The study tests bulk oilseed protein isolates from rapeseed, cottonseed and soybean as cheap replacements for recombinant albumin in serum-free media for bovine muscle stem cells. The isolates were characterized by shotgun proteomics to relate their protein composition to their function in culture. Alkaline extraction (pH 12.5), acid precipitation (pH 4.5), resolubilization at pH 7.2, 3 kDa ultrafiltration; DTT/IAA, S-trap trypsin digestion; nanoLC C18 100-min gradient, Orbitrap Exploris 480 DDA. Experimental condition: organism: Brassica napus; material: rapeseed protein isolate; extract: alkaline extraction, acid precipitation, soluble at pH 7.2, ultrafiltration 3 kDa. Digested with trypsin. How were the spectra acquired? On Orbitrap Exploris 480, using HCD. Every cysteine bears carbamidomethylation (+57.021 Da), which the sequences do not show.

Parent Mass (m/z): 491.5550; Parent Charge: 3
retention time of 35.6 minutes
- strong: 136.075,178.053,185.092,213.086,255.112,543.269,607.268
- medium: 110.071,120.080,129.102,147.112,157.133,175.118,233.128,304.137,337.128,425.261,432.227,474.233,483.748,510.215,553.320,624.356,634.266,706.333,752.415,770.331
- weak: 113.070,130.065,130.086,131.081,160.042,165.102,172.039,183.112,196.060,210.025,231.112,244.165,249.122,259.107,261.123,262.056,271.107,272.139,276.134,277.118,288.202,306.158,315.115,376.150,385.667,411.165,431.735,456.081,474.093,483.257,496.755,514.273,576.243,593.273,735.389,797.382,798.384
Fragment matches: [(120.08, "imm. F"), (129.10, "y1-H2O"), (130.09, "y1-NH3"), (131.08, "a2"), (147.11, "y1"), (593.27, "y10(2+)"), (634.27, "y6")]
Suggested sequence: GTEFEFKGEN[Deamidated]GEK - tentative
Observed mass: 1471.643 Da